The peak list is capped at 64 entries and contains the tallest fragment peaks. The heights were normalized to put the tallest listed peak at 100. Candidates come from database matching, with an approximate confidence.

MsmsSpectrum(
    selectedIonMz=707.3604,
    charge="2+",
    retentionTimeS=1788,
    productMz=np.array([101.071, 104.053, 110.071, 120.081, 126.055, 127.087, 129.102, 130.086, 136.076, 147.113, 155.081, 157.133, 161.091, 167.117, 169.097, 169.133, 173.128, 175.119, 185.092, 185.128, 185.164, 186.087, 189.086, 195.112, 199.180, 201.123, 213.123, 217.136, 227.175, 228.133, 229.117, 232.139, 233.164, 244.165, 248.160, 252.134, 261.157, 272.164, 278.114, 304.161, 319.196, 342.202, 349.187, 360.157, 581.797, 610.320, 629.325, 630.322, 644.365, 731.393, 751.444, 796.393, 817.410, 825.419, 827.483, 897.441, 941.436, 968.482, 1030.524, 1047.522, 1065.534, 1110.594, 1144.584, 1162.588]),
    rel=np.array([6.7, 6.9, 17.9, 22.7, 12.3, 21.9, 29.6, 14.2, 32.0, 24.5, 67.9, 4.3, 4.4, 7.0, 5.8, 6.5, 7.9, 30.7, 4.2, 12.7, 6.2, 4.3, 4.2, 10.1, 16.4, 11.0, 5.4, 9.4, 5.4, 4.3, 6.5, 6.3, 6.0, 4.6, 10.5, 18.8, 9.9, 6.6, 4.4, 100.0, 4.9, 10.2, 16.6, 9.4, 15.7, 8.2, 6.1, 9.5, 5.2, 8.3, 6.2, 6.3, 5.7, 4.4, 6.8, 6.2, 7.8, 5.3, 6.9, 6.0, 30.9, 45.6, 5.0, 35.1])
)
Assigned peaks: 155.08 [b2], 1162.59 [y11], 136.08 [immonium Y], 1065.53 [y10], 129.10 [y1-H2O], 147.11 [y1], 127.09 [a2], 252.13 [b3], 349.19 [b4], 581.80 [y11^2], 130.09 [y1-NH3], 248.16 [y2], 630.32 [y12^2], 610.32 [y6], 796.39 [y7], 897.44 [y8], 1047.52 [y10-H2O], 968.48 [y9], 1144.58 [y11-H2O], 319.20 [y3]
Putative IDs:
#1 PGPPPATWGAYATK - 99%
Chemical formula: C67H96N16O18; Calculated monoisotopic mass: 1412.7089 Da; Error: -1.8 ppm; Share of listed intensity explained: 43%; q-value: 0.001; Source protein: C3H1-type domain-containing protein (PCOR1329_LOCUS59552, A0ABN9VP21); Position in protein: 350-363; Order not fixed by the main ion series: P1-G2, G9-Y11

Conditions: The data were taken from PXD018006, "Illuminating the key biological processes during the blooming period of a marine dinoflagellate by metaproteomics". Sampled organism(s): Prorocentrum donghaiense. Sample details: material: cells (field phytoplankton); setting: coastal sea, dinoflagellate bloom area; extract: tryptic peptides, high-pH reversed-phase fraction. Proteins were subjected to digestion with trypsin. Fragmentation by HCD; spectra measured on Q Exactive HF.